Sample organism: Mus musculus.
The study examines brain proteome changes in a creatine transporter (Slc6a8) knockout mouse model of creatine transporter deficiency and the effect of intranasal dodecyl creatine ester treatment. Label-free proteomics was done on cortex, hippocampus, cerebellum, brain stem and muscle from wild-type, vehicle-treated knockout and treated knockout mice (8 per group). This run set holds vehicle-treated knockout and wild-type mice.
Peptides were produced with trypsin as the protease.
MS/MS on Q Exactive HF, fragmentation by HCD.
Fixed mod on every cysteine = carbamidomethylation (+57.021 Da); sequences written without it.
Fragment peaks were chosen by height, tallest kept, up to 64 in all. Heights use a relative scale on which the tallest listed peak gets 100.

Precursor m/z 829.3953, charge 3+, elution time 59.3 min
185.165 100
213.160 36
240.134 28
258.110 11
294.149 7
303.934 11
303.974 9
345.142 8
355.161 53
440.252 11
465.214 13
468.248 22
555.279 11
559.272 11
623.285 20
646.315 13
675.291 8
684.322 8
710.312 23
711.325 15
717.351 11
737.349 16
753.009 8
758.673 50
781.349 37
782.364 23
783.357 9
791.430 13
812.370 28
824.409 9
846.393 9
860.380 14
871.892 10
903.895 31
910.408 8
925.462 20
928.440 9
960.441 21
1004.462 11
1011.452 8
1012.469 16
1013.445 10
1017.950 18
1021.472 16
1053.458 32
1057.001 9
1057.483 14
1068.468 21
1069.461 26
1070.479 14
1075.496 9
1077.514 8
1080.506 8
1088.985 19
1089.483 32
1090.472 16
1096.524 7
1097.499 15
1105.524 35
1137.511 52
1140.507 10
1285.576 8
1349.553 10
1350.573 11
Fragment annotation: no ion series assigned
Potential peptides: no peptide assigned